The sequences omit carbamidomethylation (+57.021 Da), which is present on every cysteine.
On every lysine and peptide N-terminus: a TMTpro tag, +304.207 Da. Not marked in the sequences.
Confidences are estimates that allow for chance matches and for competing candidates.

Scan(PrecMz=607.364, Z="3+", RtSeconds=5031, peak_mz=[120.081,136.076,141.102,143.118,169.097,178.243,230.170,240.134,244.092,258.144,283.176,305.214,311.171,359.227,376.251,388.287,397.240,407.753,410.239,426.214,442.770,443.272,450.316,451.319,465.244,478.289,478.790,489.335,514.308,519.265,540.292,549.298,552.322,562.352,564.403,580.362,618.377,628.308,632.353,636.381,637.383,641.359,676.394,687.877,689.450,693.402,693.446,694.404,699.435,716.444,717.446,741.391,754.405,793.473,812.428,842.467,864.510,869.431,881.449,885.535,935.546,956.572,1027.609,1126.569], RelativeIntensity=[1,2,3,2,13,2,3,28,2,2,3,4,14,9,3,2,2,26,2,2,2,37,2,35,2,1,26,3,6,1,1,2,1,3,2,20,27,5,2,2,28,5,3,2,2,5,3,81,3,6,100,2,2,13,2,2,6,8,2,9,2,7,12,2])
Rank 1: ALEVPAAAVGGEK [99%]
Formula: C69[13C]14H140N16[15N]4O24; Calculated mass: 1819.0700 Da; Intensity explained: 70%; Backbone bonds with an ion: 11 of 12; Peptide ends: one end was not made by the enzyme
Peaks accounted for:
- b4, 717.446
- y4, 694.404
- y1, 451.319
- internal PAA, 240.134
- y3, 637.383
- b3, 618.377
- y2, 580.362
- internal PAAA, 311.171
- y5, 793.473
- internal PA, 169.097
- b8, 1027.609
- b6, 885.535
- b7, 956.572
- y6, 864.510
- whole tag, 305.214
- b4-H2O, 699.435
- y2-H2O, 562.352
- b1, 376.251
- internal PA-CO, 141.102
- b2, 489.335
- y4-H2O, 676.394
- a4, 689.450
- y5++, 397.240
- internal GGE, 244.092
- y7, 935.546
- internal PAAAV, 410.239
- y9++, 552.322

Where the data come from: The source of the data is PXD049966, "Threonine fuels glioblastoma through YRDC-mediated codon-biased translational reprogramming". The origin of the sample is Homo sapiens. Experimental condition: strain: GSC456; material: glioblastoma stem cells; health: glioblastoma; fraction: 04. The protease here was trypsin. MS2 spectra: HCD, acquired on Orbitrap Fusion Lumos.